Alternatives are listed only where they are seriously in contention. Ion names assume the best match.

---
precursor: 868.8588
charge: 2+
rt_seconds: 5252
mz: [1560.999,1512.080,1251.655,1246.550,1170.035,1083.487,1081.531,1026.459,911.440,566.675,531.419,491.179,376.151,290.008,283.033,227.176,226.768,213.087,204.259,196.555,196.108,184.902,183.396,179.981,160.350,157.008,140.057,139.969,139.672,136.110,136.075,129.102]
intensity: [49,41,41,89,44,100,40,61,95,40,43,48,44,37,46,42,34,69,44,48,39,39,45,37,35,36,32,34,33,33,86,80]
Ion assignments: {"y7": 911.440, "y8": 1026.459, "y9": 1083.487, "y10": 1246.550, "b2": 213.087, "b3": 376.151, "b4": 491.179, "Y immonium": 136.075}
Peptide matches:
1) DPYDYGDVVQYSC(cam)R - 80%
Neutral mass: 1735.703 Da

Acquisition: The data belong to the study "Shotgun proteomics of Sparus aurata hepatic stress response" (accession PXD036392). Organism of origin: Sparus aurata. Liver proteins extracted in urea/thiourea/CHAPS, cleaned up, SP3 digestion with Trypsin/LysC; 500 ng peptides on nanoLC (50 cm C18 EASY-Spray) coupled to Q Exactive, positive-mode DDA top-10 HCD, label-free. Sample details: material: liver; trial: net handling; time: 45 days. Proteins were proteolysed with trypsin. Spectra were acquired on Q Exactive.